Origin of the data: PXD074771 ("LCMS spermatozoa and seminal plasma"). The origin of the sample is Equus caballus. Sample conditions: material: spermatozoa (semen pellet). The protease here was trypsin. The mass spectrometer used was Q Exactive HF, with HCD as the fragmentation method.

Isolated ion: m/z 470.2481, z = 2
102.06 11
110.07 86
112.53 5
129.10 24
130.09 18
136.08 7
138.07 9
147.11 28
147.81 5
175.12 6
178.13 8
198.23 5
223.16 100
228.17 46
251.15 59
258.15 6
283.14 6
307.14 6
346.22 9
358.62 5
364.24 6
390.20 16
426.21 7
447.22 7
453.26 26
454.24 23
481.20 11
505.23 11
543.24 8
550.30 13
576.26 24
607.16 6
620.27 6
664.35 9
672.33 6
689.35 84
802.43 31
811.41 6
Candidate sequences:
1) HILADNEK: about even
2) HIIADNEK: about even
I/L variants: identical fragment masses.
Measured neutral mass: 938.482 Da
Matched peaks, taking the likeliest candidate: 102.06 = E immonium; 110.07 = H immonium; 129.10 = y1-H2O; 130.09 = y1-NH3; 147.11 = y1; 223.16 = a2; 251.15 = b2; 258.15 = y2-H2O; 346.22 = b3-H2O; 364.24 = b3; 390.20 = y3; 505.23 = y4; 550.30 = b5; 576.26 = y5; 664.35 = b6; 672.33 = y6-NH3; 689.35 = y6; 802.43 = y7